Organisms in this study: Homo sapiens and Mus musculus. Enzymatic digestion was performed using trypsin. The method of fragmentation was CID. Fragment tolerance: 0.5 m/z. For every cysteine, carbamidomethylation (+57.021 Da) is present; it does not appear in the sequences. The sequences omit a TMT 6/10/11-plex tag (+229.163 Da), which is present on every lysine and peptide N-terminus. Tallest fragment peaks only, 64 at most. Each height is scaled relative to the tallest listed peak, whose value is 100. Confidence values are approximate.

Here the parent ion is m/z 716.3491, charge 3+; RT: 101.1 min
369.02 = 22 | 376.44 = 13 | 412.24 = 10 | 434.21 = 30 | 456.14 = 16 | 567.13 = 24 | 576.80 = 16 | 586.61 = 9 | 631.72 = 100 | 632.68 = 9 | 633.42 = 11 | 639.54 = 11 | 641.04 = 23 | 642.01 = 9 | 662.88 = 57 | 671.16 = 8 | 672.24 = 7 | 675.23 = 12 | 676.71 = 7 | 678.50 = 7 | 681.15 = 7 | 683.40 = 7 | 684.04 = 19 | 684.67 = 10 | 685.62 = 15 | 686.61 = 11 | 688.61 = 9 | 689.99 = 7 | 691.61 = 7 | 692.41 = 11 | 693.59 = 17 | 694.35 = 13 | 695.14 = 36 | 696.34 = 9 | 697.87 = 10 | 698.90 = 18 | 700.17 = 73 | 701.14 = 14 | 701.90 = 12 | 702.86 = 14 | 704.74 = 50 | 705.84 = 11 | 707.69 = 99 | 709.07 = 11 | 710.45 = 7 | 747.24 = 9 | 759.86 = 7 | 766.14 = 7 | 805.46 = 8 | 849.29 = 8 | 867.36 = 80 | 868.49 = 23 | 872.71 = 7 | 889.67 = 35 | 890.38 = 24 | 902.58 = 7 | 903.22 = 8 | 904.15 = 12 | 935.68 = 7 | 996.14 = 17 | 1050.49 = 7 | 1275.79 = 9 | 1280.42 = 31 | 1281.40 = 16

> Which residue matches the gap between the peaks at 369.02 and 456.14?
The step is 87.12; serine (S) has residue mass 87.03 and matches it.

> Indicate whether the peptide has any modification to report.
Yes (oxidation on M1).

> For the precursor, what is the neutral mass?
2146.025 Da, the result of (m/z minus 1.00728) times 3.

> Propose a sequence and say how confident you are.
M(+15.99)SLQVMDTEPEGQSPPR (confidence 85%) or MSLQVM(+15.99)DTEPEGQSPPR (confidence 15%)
Too few site-determining ions to place the modification firmly.

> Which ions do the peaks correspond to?
ion	m/z
y3	369.02
y4	456.14
y8	867.36
y8 2+	434.21
y9	996.14
b7	1050.49
b9	1280.42
b14 2+	889.67
b9-H2O 2+	631.72
y5-NH3 or b8-H2O 2+	567.13
y6 or b9 2+	641.04
parent-H2O 3+	710.45
y8 M+1	868.49
b9 M+1	1281.40

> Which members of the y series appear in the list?
y3, y4, y8 and y9.

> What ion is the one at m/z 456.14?
That peak, m/z 456.14, is y4: the last 4 residues (SPPR), charge 1+.

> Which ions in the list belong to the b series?
b7, b9 and b14.

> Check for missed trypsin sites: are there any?
It has none.